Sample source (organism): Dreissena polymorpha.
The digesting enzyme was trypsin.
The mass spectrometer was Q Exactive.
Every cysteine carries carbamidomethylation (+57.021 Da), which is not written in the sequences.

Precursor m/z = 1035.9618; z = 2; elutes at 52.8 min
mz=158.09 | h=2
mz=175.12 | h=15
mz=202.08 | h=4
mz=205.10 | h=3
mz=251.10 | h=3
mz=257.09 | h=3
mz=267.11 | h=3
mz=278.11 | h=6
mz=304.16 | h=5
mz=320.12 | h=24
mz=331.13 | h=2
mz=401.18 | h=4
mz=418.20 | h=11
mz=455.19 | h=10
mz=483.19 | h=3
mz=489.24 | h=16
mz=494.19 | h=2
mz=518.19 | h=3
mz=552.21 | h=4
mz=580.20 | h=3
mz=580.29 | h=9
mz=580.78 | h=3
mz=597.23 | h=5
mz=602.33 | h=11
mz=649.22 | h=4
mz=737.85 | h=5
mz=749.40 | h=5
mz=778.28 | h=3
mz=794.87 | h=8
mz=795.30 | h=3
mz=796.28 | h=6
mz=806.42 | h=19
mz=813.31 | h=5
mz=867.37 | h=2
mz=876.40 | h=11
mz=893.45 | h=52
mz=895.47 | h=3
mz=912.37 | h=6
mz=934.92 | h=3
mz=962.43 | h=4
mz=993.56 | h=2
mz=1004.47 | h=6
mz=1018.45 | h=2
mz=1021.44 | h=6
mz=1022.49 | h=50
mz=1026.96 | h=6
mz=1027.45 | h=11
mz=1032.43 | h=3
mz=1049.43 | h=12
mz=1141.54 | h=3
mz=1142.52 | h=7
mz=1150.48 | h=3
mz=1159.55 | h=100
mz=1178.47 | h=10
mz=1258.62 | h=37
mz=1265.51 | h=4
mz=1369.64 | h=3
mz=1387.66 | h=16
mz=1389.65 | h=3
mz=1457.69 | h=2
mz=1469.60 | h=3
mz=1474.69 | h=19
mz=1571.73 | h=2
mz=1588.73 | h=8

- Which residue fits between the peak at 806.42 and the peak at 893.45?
  A difference of 87.03 is observed; it matches serine (S), residue mass 87.03.

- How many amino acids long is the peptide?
  18 residues.

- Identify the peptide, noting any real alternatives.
  FGDYNSEVHESGFLANER
Assignment confidence: very strong, 99%

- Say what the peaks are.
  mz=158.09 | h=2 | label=y1-NH3
mz=175.12 | h=15 | label=y1
mz=202.08 | h=4 | label=internal NS
mz=205.10 | h=3 | label=b2
mz=251.10 | h=3 | label=?
mz=257.09 | h=3 | label=?
mz=267.11 | h=3 | label=internal HE
mz=278.11 | h=6 | label=internal YN
mz=304.16 | h=5 | label=y2
mz=320.12 | h=24 | label=b3
mz=331.13 | h=2 | label=internal NSE
mz=401.18 | h=4 | label=y3-NH3
mz=418.20 | h=11 | label=y3
mz=455.19 | h=10 | label=a4
mz=483.19 | h=3 | label=b4
mz=489.24 | h=16 | label=y4
mz=494.19 | h=2 | label=internal YNSE
mz=518.19 | h=3 | label=?
mz=552.21 | h=4 | label=?
mz=580.20 | h=3 | label=b5-NH3
mz=580.29 | h=9 | label=?
mz=580.78 | h=3 | label=?
mz=597.23 | h=5 | label=b5
mz=602.33 | h=11 | label=y5
mz=649.22 | h=4 | label=?
mz=737.85 | h=5 | label=y13²⁺
mz=749.40 | h=5 | label=y6
mz=778.28 | h=3 | label=?
mz=794.87 | h=8 | label=y14²⁺
mz=795.30 | h=3 | label=b7-H2O
mz=796.28 | h=6 | label=b7-NH3
mz=806.42 | h=19 | label=y7
mz=813.31 | h=5 | label=b7
mz=867.37 | h=2 | label=?
mz=876.40 | h=11 | label=y15²⁺
mz=893.45 | h=52 | label=y8
mz=895.47 | h=3 | label=?
mz=912.37 | h=6 | label=b8
mz=934.92 | h=3 | label=?
mz=962.43 | h=4 | label=y17²⁺
mz=993.56 | h=2 | label=?
mz=1004.47 | h=6 | label=?
mz=1018.45 | h=2 | label=?
mz=1021.44 | h=6 | label=a9
mz=1022.49 | h=50 | label=y9
mz=1026.96 | h=6 | label=precursor-H2O²⁺
mz=1027.45 | h=11 | label=precursor-NH3²⁺
mz=1032.43 | h=3 | label=?
mz=1049.43 | h=12 | label=b9
mz=1141.54 | h=3 | label=y10-H2O
mz=1142.52 | h=7 | label=y10-NH3
mz=1150.48 | h=3 | label=a10
mz=1159.55 | h=100 | label=y10
mz=1178.47 | h=10 | label=b10
mz=1258.62 | h=37 | label=y11
mz=1265.51 | h=4 | label=b11
mz=1369.64 | h=3 | label=y12-H2O
mz=1387.66 | h=16 | label=y12
mz=1389.65 | h=3 | label=?
mz=1457.69 | h=2 | label=?
mz=1469.60 | h=3 | label=b13
mz=1474.69 | h=19 | label=y13
mz=1571.73 | h=2 | label=?
mz=1588.73 | h=8 | label=y14

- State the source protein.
  FERM domain-containing protein (DPMN_055454, A0A9D4CQT9), residues 134 to 151.